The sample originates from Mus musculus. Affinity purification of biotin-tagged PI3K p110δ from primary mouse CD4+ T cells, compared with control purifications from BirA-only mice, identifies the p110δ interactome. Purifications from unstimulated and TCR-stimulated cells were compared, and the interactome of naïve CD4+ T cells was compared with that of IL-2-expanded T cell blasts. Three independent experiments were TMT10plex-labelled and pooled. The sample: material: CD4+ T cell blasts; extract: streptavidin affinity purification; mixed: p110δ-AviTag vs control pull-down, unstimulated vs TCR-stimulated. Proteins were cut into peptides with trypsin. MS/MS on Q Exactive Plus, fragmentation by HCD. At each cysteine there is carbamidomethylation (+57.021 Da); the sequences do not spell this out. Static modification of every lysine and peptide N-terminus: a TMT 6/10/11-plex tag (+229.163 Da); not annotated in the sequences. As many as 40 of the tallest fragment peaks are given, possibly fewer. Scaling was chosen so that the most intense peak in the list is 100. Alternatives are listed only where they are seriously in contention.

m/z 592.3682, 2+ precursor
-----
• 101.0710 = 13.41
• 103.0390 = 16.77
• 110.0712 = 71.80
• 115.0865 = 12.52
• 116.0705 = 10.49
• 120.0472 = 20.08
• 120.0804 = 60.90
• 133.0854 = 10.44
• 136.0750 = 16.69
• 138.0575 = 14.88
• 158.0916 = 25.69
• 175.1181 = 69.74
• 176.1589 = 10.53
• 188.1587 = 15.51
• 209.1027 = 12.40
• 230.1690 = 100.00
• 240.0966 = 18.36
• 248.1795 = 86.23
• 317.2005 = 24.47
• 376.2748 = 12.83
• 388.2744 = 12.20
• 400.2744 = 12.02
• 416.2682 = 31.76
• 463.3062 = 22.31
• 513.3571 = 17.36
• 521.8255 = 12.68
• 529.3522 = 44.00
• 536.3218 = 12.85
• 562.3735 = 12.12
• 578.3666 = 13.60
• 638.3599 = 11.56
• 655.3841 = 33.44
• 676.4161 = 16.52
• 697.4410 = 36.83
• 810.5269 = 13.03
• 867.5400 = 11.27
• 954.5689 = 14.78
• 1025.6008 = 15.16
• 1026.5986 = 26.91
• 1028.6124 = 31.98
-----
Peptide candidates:
1) SVLPALQAR (99%)
PTMs: only the fixed ones
Theoretical neutral mass: 1182.7287 Da
Error: -5.8 ppm
Bonds covered: 6 of 8
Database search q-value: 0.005
Peak assignments:
-----
• 101.0710 = 13.41 <imm Q>
• 103.0390 = 16.77 <unknown>
• 110.0712 = 71.80 <unknown>
• 115.0865 = 12.52 <unknown>
• 116.0705 = 10.49 <unknown>
• 120.0472 = 20.08 <unknown>
• 120.0804 = 60.90 <unknown>
• 133.0854 = 10.44 <unknown>
• 136.0750 = 16.69 <unknown>
• 138.0575 = 14.88 <unknown>
• 158.0916 = 25.69 <y1-NH3>
• 175.1181 = 69.74 <y1>
• 176.1589 = 10.53 <unknown>
• 188.1587 = 15.51 <unknown>
• 209.1027 = 12.40 <unknown>
• 230.1690 = 100.00 <whole tag>
• 240.0966 = 18.36 <unknown>
• 248.1795 = 86.23 <unknown>
• 317.2005 = 24.47 <b1>
• 376.2748 = 12.83 <unknown>
• 388.2744 = 12.20 <a2>
• 400.2744 = 12.02 <unknown>
• 416.2682 = 31.76 <b2>
• 463.3062 = 22.31 <unknown>
• 513.3571 = 17.36 <unknown>
• 521.8255 = 12.68 <unknown>
• 529.3522 = 44.00 <b3>
• 536.3218 = 12.85 <unknown>
• 562.3735 = 12.12 <unknown>
• 578.3666 = 13.60 <unknown>
• 638.3599 = 11.56 <y6-NH3>
• 655.3841 = 33.44 <y6>
• 676.4161 = 16.52 <unknown>
• 697.4410 = 36.83 <b5>
• 810.5269 = 13.03 <b6>
• 867.5400 = 11.27 <y8>
• 954.5689 = 14.78 <unknown>
• 1025.6008 = 15.16 <unknown>
• 1026.5986 = 26.91 <unknown>
• 1028.6124 = 31.98 <unknown>
-----